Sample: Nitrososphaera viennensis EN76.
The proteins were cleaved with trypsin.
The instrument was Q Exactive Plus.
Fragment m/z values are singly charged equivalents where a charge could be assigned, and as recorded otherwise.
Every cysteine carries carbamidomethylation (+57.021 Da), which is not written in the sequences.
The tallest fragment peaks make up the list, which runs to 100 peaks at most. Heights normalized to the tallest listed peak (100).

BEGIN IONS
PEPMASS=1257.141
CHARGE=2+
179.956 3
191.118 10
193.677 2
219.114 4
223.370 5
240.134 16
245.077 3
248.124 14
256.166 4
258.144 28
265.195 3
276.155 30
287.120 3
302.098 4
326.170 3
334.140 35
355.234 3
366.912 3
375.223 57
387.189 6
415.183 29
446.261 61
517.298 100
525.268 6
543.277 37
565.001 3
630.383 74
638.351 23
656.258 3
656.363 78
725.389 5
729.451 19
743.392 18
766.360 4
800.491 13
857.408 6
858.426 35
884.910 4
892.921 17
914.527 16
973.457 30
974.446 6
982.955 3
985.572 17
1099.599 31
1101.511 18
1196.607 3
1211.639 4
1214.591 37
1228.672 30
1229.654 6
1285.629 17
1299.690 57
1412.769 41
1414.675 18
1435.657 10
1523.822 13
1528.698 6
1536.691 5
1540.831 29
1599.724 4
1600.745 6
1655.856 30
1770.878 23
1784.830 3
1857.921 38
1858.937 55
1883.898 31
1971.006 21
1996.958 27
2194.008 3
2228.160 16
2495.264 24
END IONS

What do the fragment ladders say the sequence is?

The neutral mass is 2512.267 Da for the 2+ precursor at m/z 1257.141.

y series, C-terminal end first, starting from the mass of water plus a proton (19.018):
y2 276.155: +257.137 = maybe E + K, or R + T; order not shown
y3 375.223: +99.068 = V
y4 446.261: +71.038 = A
y5 517.298: +71.037 = A
y6 630.383: +113.085 = L/I
y7 729.451: +99.068 = V
y8 800.491: +71.040 = A
y9 914.527: +114.036 = N
y10 985.572: +71.045 = A
y11 1099.599: +114.027 = N
y13 1299.690: +200.091 = maybe A + E; order not shown
y14 1412.769: +113.079 = L/I
y15 1540.831: +128.062 = Q
y16 1655.856: +115.025 = D
y17 1770.878: +115.022 = D
y18 1857.921: +87.043 = S
y19 1971.006: +113.085 = L/I
y21 2228.160: +257.154 = maybe E + K, or R + T; order not shown
Final y -> MH+: 285.11 = a gap of unknown composition

The b series is read from the N-terminus and starts from a proton (1.007):
b? 415.183: +414.176 = a gap of unknown composition
b? 543.277: +128.094 = K
b? 656.363: +113.086 = L/I
b? 743.392: +87.029 = S
b? 858.426: +115.034 = D
b? 973.457: +115.031 = D
b? 1101.511: +128.054 = Q
b? 1214.591: +113.080 = L/I
b? 1285.629: +71.038 = A
b? 1414.675: +129.046 = E
b? 1528.698: +114.023 = N
b? 1784.830: +256.132 = maybe Q + Q
b? 1883.898: +99.068 = V

From b 415.183, y 2228.160 and the neutral mass: 129.06 = E

What the steps support is [gap 285.11]EKLSDDQLAENANAVLAAV[gap 257.137]; they leave the rest open. Read L as L or I.

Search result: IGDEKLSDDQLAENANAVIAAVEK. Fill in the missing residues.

Gap 285.11 -> IGD (285.132)
Gap 257.137 -> EK (257.138)
Peptide mass: 2512.266 Da (calculated).

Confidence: high, 99%
Peak identities: 517.298 y5; 656.363 b6; 630.383 y6; 446.261 y4; 375.223 y3; 1299.690 y13; 1858.937 y18 iso1; 1412.769 y14; 1857.921 y18; 543.277 b5; 1214.591 b11; 858.426 b8; 1099.599 y11; 1883.898 b18; 1228.672 y12; 1655.856 y16; 973.457 b9; 276.155 y2; 415.183 b4; 1540.831 y15; 258.144 a3; 1996.958 b19; 1770.878 y17; 638.351 b6-H2O; 1971.006 y19; 729.451 y7; 1414.675 b13; 743.392 b7; 1101.511 b10; 985.572 y10; 892.921 b17++; 1285.629 b12; 2228.160 y21; 914.527 y9; 1523.822 y15-NH3; 800.491 y8; 387.189 a4; 525.268 b5-H2O; 1528.698 b14; 857.408 b16++; 725.389 b7-H2O; 256.166 int. IAA; 302.098 int. GDE; 1211.639 y12-NH3; 245.077 int. DE; 355.234 int. AVIA; 1784.830 b17